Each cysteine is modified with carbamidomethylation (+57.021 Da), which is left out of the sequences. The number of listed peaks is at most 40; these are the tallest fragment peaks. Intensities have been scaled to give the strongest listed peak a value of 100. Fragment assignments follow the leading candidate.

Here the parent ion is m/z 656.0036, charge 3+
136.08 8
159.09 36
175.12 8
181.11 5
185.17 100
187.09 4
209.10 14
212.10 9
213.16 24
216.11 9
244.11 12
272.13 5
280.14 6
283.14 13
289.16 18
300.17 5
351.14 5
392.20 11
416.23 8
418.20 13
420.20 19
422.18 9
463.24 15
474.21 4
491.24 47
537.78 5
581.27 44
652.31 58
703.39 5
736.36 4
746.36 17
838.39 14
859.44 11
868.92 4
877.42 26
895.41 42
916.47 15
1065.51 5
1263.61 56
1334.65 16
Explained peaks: 136.08 = Imm-Y, 159.09 = Imm-W, 175.12 = y1, 181.11 = internal AH-CO, 185.17 = a2, 209.10 = internal AH, 212.10 = internal PN, 213.16 = b2, 216.11 = internal GW-CO, 244.11 = internal GW, 272.13 = y2-NH3, 280.14 = internal AHA, 283.14 = internal PNA, 289.16 = y2, 418.20 = y3, 420.20 = internal PNAH, 491.24 = internal PNAHA, 581.27 = y4, 652.31 = y5, 703.39 = b7, 736.36 = y13++, 838.39 = y6, 868.92 = y16-NH3++, 877.42 = y16++, 895.41 = y7, 1065.51 = y9, 1263.61 = y11, 1334.65 = y12
Assignment: LVPNAHAPTGIGWAYENR
Probability correct: 99%
Mods: none; Formula: C89H132N26O25; Calculated monoisotopic mass: 1964.9857 Da; Mass error: +1.7 ppm; Bonds covered: 12 of 17; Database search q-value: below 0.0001; Source protein: Glutamate--putrescine ligase (Pden_3702, A1B8C5); Taxon: Paracoccus denitrificans; Precursor neutral mass: 1964.989 Da

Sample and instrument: organism=Paracoccus denitrificans PD1222. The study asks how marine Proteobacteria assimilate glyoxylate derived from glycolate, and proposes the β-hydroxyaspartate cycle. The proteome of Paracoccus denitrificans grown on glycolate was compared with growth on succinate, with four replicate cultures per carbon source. Recorded for this sample: strain: PD1222; material: cells; time: mid-exponential phase; extract: SDS lysate, tryptic peptides (SP3). Digest: trypsin. Instrument for these spectra: Q Exactive.